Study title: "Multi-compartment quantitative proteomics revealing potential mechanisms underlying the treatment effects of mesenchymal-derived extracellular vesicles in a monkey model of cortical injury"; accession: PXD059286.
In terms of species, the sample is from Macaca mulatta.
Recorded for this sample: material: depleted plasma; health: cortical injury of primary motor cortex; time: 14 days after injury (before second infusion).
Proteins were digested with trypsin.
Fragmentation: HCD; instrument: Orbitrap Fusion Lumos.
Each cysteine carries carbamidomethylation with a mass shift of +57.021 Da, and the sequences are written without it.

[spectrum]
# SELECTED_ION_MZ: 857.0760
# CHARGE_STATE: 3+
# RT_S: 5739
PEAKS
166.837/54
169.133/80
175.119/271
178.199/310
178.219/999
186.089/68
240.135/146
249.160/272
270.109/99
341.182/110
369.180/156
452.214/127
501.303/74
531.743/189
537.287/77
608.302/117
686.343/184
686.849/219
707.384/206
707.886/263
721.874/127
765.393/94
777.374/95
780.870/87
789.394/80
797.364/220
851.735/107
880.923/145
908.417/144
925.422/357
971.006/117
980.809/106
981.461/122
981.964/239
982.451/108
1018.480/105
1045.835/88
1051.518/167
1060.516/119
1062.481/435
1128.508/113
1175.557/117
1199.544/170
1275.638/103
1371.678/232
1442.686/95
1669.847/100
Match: (pyro)-QKPDGVFQEDAPVIHQEMTGGFR
Match probability: 0.99
Modifications: cyclisation to pyroglutamate on the N-terminus
Calculated monoisotopic mass: 2568.2067 Da
Share of listed intensity explained: 44%
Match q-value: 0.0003
Order not shown by the fragments: Q1-K2, P3-D4, G5-V6, F7-D10, P12-V13, E17-M18, T19-F22
Identified fragments: y9 (1062.481), y8 (925.422), y1 (175.119), y17++ M+1 (981.964), y12 (1371.678), y7 (797.364), y12++ M+1 (686.849), y9++ (531.743), y12++ (686.343), b7-H2O++ (369.180), b2 (240.135), b4 (452.214), y13++ (721.874), y17++ (981.461), y10 (1175.557), b6 (608.302), internal-KPD (341.182), internal-PDG (270.109), y5 (537.287)